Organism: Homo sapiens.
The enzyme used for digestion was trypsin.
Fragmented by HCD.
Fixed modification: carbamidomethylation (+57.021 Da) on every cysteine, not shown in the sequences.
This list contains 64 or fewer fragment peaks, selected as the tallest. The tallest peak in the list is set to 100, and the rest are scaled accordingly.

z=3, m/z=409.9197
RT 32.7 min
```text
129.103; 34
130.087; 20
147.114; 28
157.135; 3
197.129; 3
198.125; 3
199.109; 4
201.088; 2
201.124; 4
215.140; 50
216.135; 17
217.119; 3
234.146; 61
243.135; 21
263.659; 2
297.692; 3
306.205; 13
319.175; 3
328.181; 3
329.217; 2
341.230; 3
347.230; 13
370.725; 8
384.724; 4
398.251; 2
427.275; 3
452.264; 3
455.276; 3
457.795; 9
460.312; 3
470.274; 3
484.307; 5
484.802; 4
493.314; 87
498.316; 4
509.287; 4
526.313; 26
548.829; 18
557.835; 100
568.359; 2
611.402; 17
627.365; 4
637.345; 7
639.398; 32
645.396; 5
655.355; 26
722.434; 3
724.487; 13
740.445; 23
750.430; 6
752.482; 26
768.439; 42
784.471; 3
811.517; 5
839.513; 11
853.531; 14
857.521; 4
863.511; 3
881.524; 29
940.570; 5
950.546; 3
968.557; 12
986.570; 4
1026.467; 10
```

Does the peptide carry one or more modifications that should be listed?
No modification to report.

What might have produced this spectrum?
IEAIRGQILSK [high, 99%]

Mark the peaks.
129.103  y1-18
130.087  y1-17
147.114  y1
201.088  internal EA
201.124  internal LS
215.140  a2
216.135  y2-18
217.119  y2-17
234.146  y2
243.135  b2
329.217  y3-18
341.230  internal AIR
347.230  y3
384.724  b7^2+
398.251  internal AIRG
455.276  internal IRGQ
457.795  y8^2+
460.312  y4
470.274  internal EAIR
484.307  y9-18^2+
484.802  y9-17^2+
493.314  y9^2+
548.829  y10-18^2+
557.835  y10^2+
645.396  y6
740.445  a7
750.430  b7-18
768.439  b7
784.471  y7-17
853.531  a8
863.511  b8-18
881.524  b8

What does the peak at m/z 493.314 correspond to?
m/z: 493.314 | Ion: y9^2+ | Description: the last 9 residues (AIRGQILSK), charge 2+

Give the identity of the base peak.
The ion y10^2+ gives the peak at m/z 557.835; it corresponds to the last 10 residues (EAIRGQILSK), charge 2+.

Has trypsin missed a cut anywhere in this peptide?
missed=1; after R5.

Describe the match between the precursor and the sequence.
A theoretical m/z of 409.9188 puts the error at +2.1 ppm.